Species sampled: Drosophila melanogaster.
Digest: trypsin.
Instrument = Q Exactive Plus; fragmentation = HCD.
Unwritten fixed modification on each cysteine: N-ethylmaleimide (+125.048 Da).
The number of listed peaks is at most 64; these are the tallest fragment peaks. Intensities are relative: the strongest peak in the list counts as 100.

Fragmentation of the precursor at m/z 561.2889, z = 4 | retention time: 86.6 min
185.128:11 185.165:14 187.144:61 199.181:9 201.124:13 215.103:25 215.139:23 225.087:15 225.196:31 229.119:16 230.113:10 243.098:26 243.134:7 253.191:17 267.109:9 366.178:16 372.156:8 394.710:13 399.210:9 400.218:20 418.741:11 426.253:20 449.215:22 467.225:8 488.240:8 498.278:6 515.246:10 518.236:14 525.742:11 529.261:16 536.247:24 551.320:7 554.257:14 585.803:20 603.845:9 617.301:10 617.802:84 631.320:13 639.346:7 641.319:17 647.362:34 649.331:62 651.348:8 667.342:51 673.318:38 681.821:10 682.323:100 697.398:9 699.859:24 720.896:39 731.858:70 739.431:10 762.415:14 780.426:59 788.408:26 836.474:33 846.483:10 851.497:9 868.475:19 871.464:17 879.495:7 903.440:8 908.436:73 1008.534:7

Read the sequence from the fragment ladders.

The precursor m/z of 561.2889 at charge 4+ translates to a neutral mass of 2241.126 Da.

Reading from the C-terminal end, the y series starts at water plus a proton (19.018):
y1 185.128: +166.110 = R(+10.01)
y3 400.218: +215.090 = a gap that could be N + T, or Q + S
y4 515.246: +115.028 = D
y5 651.348: +136.102 = K(+8.01)
y6 788.408: +137.060 = H
y7 903.440: +115.032 = D
From the last y ion to the intact peptide (MH+): 1338.69 = an open gap

b series read N-terminus first; origin at a proton (1.007):
b2 267.109: +266.102 = a gap that could be E + H
b3 366.178: +99.069 = V
b4 467.225: +101.047 = T
b5 554.257: +87.032 = S
b6 667.342: +113.085 = L/I
b7 780.426: +113.084 = L/I
b8 879.495: +99.069 = V
b9 1008.534: +129.039 = E

b 1008.534 plus y 903.440 differs from the neutral mass plus two protons by 331.17 = an open gap

The steps fix <gap 266.102>VTSLLVE<gap 331.17>DHK(+8)D<gap 215.090>R(+10), where a mass stands for residues that they leave open. I and L are not distinguished.

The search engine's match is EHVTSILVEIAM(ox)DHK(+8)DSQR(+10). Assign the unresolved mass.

266.102 Da is EH, whose residues add up to 266.102.
331.17 Da is IAM(ox), whose residues add up to 331.157.
215.090 Da is SQ, whose residues add up to 215.091.
Peptide mass: 2241.118 Da (calculated).

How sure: 99%
Assigned peaks: 185.128 = y1 | 400.218 = y3 | 515.246 = y4 | 651.348 = y5 | 788.408 = y6 | 394.710 = y6 2+ | 903.440 = y7 | 525.742 = y8 2+ | 617.802 = y10 2+ | 682.323 = y11 2+ | 731.858 = y12 2+ | 488.240 = y12 3+ | 267.109 = b2 | 366.178 = b3 | 467.225 = b4 | 554.257 = b5 | 667.342 = b6 | 780.426 = b7 | 879.495 = b8 | 1008.534 = b9 | 585.803 = y10-CH4SO 2+ | 673.318 = y11-H2O 2+ | 699.859 = y12-CH4SO 2+ | 449.215 = b4-H2O | 536.247 = b5-H2O | 649.331 = b6-H2O | 762.415 = b7-H2O | 639.346 = a6 | 851.497 = a8 | 201.124 = int(VT) | 215.139 = int(EI-CO) | 229.119 = int(VE) | 243.134 = int(EI)